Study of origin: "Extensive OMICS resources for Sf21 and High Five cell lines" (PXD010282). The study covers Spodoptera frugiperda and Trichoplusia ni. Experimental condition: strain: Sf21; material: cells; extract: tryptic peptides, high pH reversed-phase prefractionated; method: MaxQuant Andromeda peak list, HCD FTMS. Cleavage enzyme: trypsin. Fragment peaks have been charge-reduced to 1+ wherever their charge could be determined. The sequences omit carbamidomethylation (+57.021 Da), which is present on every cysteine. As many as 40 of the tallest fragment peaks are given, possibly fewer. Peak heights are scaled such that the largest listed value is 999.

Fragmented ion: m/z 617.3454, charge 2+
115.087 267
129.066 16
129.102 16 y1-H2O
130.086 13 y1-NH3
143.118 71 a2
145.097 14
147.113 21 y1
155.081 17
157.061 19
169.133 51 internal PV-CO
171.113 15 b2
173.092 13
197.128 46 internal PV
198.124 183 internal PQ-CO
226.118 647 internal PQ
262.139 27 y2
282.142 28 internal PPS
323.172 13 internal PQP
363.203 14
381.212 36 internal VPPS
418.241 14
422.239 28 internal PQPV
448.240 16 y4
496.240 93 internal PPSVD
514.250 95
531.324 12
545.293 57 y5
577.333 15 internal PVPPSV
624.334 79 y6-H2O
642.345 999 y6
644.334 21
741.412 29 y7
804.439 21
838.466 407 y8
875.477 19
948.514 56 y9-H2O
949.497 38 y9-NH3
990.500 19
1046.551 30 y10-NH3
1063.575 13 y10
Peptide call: GLPQPVPPSVDK (confidence 99%)
Elemental formula: C56H92N14O17
Precursor mass error: -0.2 ppm
Protein match: Inorganic pyrophosphatase (LOC118282016, A0A9R0ETK2)
Residues: 321-332
Residues whose order the peaks leave open: G1-L2, P3-Q4, S9-V10